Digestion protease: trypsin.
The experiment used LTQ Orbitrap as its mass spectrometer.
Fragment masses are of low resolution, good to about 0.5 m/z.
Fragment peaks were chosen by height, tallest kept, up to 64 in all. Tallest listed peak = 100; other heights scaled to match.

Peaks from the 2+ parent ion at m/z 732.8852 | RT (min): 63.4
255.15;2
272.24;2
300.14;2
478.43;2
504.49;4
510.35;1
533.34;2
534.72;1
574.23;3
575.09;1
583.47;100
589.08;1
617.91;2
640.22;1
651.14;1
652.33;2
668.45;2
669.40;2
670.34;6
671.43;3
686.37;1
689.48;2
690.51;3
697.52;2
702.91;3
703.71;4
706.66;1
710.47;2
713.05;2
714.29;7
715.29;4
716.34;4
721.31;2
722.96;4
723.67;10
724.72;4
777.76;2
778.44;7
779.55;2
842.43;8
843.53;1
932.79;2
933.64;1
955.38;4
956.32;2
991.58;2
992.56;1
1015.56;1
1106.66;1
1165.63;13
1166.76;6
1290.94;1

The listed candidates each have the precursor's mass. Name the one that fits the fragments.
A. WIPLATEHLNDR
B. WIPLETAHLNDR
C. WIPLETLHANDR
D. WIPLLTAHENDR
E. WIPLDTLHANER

The answer is WIPLLTAHENDR, option D.

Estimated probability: 0.99
Annotation: y4 at 533.34, y10(2+) at 583.47, y5 at 670.34, prec-H2O(2+) at 723.67, y7 at 842.43, y7 iso1 at 843.53, b8 at 932.79, b8 iso1 at 933.64, y8 at 955.38, y8 iso1 at 956.32, y10 at 1165.63, y10 iso1 at 1166.76